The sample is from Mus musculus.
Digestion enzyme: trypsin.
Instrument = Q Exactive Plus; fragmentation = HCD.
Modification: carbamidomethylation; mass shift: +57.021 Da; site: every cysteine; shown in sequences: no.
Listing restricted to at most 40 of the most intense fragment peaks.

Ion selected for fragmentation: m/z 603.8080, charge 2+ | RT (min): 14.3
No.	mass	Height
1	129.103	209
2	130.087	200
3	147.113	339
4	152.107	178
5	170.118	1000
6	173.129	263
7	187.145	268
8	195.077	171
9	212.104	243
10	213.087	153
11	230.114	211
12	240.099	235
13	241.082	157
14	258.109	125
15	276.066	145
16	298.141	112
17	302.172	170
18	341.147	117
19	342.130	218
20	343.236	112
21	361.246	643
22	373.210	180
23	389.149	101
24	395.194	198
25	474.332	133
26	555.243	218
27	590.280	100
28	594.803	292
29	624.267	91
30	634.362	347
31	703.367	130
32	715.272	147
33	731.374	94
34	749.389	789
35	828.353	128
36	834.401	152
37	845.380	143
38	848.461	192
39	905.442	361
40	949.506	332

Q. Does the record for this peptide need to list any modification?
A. Yes, as follows: hydroxyisobutyrylation on K8.

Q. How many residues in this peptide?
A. The peptide has 9 residues.

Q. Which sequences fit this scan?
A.
1. QETVDCLK[hydroxyisobutyryl]K, 90%

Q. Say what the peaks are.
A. 129.103 = y1-H2O+; 130.087 = y1-NH3+; 147.113 = y1+; 230.114 = a2+; 240.099 = b2-H2O+; 241.082 = b2-NH3+; 258.109 = b2+; 276.066 = int(DC); 341.147 = b3-H2O+; 342.130 = b3-NH3+; 343.236 = y2-H2O+; 361.246 = y2+; 389.149 = int(DCL); 474.332 = y3+; 555.243 = b5-H2O+; 594.803 = precursor-H2O++; 634.362 = y4+; 715.272 = b6-H2O+; 731.374 = y5-H2O+; 749.389 = y5+; 828.353 = b7-H2O+; 848.461 = y6+; 949.506 = y7+

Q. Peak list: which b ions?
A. b2.

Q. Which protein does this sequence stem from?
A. Calcium/calmodulin-dependent protein kinase type II subunit alpha (Camk2a, P11798), residues 284 to 292 (shared; other genes: 1).

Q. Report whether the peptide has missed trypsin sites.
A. No site was missed.

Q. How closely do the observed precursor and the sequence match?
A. Calc. m/z 603.8054, error +4.4 ppm.